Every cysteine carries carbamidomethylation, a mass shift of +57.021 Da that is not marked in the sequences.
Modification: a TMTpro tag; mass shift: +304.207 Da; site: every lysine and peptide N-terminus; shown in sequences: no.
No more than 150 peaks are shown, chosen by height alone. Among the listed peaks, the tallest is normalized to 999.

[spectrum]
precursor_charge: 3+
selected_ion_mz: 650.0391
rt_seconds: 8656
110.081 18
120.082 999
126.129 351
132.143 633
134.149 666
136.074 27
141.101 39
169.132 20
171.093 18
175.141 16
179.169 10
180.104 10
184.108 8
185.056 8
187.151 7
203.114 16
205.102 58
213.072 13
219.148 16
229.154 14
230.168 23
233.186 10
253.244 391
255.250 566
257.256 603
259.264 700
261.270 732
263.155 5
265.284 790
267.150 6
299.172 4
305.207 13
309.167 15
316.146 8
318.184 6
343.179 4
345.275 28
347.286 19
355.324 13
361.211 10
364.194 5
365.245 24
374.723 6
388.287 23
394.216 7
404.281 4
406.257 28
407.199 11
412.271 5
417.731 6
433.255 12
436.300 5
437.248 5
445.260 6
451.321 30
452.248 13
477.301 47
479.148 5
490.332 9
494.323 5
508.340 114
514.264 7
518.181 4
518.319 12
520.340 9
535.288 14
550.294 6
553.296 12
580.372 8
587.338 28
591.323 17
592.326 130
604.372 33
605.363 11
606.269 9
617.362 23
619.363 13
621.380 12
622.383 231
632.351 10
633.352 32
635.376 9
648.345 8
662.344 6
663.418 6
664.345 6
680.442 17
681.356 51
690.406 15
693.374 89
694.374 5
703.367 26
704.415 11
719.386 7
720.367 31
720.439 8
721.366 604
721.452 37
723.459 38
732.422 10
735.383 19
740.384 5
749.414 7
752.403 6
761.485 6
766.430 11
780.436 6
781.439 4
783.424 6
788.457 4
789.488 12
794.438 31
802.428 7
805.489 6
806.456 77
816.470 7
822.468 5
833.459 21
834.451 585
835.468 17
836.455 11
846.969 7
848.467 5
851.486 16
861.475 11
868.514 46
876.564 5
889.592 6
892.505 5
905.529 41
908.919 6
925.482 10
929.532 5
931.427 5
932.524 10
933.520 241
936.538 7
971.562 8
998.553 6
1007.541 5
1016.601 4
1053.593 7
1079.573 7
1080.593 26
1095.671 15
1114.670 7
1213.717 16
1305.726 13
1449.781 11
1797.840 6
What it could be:
- TADELVFFVNGK, 99%
Modified residues: only the fixed ones
Molecular formula: C78[13C]14H144N16[15N]4O25
Monoisotopic mass: 1947.0963 Da
Error: -0.4 ppm
Intensity explained: 49%
Bond coverage: 11 of 11
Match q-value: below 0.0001
From protein: Xanthine dehydrogenase/oxidase (H671_7g18408, A0A061I342)
Protein positions: 2-13
Species: Cricetulus griseus
Precursor neutral mass: 1947.095 Da
Order not fixed by the main ion series: none
Marked peaks:
y1 451.321
y2 508.340
y3 622.383
y4 721.452
y5 868.514
b1 406.257
b2 477.301
b3 592.326
b4 721.366
b5 834.451
b6 933.520
b7 1080.593
y2-H2O 490.332
y3-H2O 604.372
y3-NH3 605.363
y5-NH3 851.486
y6-NH3 998.553
a4 693.374
a5 806.456
a6 905.529
immonium F 120.082
tag reporter 126.129
tag reporter 132.143
tag reporter 134.149
a4 M+1 694.374

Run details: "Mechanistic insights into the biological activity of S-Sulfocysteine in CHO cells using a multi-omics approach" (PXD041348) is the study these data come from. organism=Cricetulus griseus. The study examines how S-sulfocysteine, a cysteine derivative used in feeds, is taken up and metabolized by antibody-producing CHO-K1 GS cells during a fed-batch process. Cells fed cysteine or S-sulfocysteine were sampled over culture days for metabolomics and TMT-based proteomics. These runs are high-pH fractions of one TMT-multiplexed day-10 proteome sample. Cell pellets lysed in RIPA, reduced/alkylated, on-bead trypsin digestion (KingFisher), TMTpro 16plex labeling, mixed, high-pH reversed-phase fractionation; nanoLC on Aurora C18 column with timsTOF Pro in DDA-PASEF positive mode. The sample: run type: fraction series; strain: CHO-K1 GS; material: cells; extract: tryptic peptides, high pH reversed-phase fraction; fraction: fraction 3. Digestion: trypsin. Note that the instrument was timsTOF Pro.